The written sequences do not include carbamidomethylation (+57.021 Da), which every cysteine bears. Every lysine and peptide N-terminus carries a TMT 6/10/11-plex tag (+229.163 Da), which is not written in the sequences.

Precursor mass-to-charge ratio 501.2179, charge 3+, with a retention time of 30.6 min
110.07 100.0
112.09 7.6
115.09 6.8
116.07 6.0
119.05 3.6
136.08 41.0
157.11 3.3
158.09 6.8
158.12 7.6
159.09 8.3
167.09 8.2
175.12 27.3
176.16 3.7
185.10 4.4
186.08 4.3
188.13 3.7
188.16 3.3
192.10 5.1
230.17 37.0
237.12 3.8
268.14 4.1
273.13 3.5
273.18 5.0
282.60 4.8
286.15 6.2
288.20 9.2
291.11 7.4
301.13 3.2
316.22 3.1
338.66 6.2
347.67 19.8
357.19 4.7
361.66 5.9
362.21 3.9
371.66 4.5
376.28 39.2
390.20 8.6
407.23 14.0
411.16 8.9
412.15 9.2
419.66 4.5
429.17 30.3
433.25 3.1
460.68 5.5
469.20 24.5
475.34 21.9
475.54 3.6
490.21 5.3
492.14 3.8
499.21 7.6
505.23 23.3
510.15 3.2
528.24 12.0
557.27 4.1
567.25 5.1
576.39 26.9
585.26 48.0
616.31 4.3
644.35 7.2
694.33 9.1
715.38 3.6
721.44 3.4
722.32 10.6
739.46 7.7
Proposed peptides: no confident match

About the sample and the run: The sample was prepared from Mus musculus. Sample conditions: strain: C57BL/6 background; material: tibialis anterior muscle; health: mixed: healthy and Duchenne muscular dystrophy models; time: 16 weeks of age; multiplexed genotypes: wild type, mdx, mdx52 (3 mice each); fraction: IEF fraction 33. Proteolysis was carried out with trypsin. Run on Q Exactive, fragmented with HCD.